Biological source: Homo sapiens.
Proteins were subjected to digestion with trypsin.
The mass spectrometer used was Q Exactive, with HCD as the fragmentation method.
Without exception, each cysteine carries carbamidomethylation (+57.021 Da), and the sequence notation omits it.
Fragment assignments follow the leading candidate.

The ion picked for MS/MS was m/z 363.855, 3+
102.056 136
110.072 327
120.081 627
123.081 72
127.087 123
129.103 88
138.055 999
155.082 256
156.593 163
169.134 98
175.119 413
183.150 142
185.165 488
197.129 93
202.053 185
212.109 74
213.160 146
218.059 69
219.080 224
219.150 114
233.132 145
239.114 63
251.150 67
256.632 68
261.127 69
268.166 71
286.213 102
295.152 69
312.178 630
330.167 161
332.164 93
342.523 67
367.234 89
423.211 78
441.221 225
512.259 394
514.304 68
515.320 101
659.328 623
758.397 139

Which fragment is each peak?
| m/z | ion |
|---|---|
| 102.06 | immonium E |
| 110.07 | immonium H |
| 120.08 | immonium F |
| 155.08 | b2-CH4SO |
| 156.59 | y2^2 |
| 175.12 | y1 |
| 185.17 | internal LV-CO |
| 212.11 | y3-H2O^2 |
| 213.16 | internal LV |
| 219.08 | b2 |
| 233.13 | internal M(ox)L-CO |
| 256.63 | y4^2 |
| 261.13 | internal M(ox)L |
| 268.17 | b3-CH4SO |
| 295.15 | y2-NH3 |
| 312.18 | y2 |
| 330.17 | y5^2 |
| 332.16 | b3 |
| 342.52 | precursor-CH4SO^3 |
| 367.23 | b4-CH4SO |
| 423.21 | y3-H2O |
| 441.22 | y3 |
| 512.26 | y4 |
| 514.30 | b5-CH4SO |
| 659.33 | y5 |
| 758.40 | y6 |

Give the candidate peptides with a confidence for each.
AM(ox)LVFAEHR, probability 99%